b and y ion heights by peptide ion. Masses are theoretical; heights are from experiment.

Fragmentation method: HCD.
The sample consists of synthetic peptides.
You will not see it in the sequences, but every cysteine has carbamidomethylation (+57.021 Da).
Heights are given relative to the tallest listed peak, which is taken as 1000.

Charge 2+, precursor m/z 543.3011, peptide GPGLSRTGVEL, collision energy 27
132.102 (210) <y_1>
155.081 (260) <b_2>
212.103 (290) <b_3>
261.145 (190) <y_2>
325.187 (260) <b_4>
360.213 (20) <y_3>
363.698 (10) <b_8++>
412.219 (50) <b_5>
413.233 (150) <b_9++>
466.264 (20) <y_9++>
477.754 (1000) <b_10++>
514.790 (410) <y_10++>
518.282 (50) <y_5>
568.320 (130) <b_6>
669.368 (60) <b_7>
674.383 (130) <y_6>
726.389 (80) <b_8>
761.415 (940) <y_7>
825.458 (700) <b_9>
874.499 (130) <y_8>
931.521 (590) <y_9>
954.500 (300) <b_10>

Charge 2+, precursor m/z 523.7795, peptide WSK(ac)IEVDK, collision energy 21
147.113 (370) <y_1>
262.140 (290) <y_2>
274.119 (300) <b_2>
361.208 (230) <y_3>
387.224 (80) <y_6++>
444.224 (210) <b_3>
490.251 (370) <y_4>
557.308 (80) <b_4>
603.335 (580) <y_5>
686.351 (80) <b_5>
773.440 (850) <y_6>
785.419 (170) <b_6>
860.472 (1000) <y_7>
900.446 (230) <b_7>

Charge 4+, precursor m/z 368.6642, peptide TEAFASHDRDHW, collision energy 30
205.097 (280) <y_1>
231.098 (360) <b_2>
289.128 (30) <y_6+++>
302.135 (170) <b_3>
307.146 (30) <y_4++>
318.139 (40) <y_7+++>
341.818 (40) <y_8+++>
342.156 (200) <y_2>
364.659 (40) <y_5++>
390.841 (90) <y_9+++>
433.189 (530) <y_6++>
449.203 (20) <b_4>
457.183 (20) <y_3>
476.705 (760) <y_7++>
512.223 (1000) <y_8++>
585.757 (360) <y_9++>
613.284 (110) <y_4>
621.276 (50) <y_10++>
728.311 (240) <y_5>
865.370 (80) <y_6>
952.402 (90) <y_7>
1023.439 (20) <y_8>

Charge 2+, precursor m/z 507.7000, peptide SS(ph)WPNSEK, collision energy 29
147.113 (60) <y_1>
255.038 (40) <b_2>
276.155 (10) <y_2>
287.645 (40) <y_5++>
363.187 (50) <y_3>
380.685 (10) <y_6++>
477.230 (70) <y_4>
574.283 (1000) <y_5>
760.362 (70) <y_6>